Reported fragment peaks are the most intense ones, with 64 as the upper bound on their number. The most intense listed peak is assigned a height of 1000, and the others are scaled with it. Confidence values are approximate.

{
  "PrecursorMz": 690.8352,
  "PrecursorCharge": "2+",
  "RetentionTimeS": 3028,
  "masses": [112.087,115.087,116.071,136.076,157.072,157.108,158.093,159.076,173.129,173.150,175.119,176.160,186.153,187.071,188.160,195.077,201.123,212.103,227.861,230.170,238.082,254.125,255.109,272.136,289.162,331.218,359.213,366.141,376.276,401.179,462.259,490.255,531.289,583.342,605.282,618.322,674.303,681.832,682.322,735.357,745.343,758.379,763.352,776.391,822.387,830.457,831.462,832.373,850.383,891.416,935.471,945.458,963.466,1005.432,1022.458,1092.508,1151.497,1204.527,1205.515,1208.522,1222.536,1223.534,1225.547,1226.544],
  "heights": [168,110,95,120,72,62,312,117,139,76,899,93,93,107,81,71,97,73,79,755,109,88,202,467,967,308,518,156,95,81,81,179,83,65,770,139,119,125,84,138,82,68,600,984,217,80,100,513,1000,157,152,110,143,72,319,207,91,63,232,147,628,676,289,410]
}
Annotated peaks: {"y1": 175.119, "y2": 289.162, "y4": 531.289, "y5": 618.322, "y7": 776.391, "y8": 891.416, "y9": 1022.458, "b1": 359.213, "b2": 490.255, "b3": 605.282, "b5": 763.352, "b6": 850.383, "b7": 963.466, "b8": 1092.508, "y1-H2O": 157.108, "y1-NH3": 158.093, "y2-NH3": 272.136, "y3-NH3": 401.179, "y7-H2O": 758.379, "y9-NH3": 1005.432, "b4-H2O": 674.303, "b5-H2O": 745.343, "b6-H2O": 832.373, "b7-H2O": 945.458, "a1": 331.218, "a2": 462.259, "a5": 735.357, "a6": 822.387, "a7": 935.471, "p-H2O^2+": 681.832, "p-NH3^2+": 682.322, "internal-SA": 159.076, "internal-SI-CO": 173.129, "internal-SI": 201.123, "imm(R-NH3)": 112.087, "cleaved tag": 230.170}
Likeliest peptide: [TMT6plex]-EMDSASIENR, 99%
Error: +0.3 ppm | Explained intensity: 71% | Precursor neutral mass: 1379.656 Da

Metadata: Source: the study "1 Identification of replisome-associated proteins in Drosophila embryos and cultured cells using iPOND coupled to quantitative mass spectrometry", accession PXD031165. This sample is of Drosophila melanogaster origin. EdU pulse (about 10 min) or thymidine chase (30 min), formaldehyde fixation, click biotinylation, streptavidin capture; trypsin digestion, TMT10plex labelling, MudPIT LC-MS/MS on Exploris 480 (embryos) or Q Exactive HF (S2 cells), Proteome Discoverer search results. Experimental condition: extract: iPOND streptavidin pull-down of EdU-labelled nascent chromatin; multiplexed conditions: EdU pulse and thymidine chase replicates. Protein cleavage by trypsin. The data were collected using HCD fragmentation.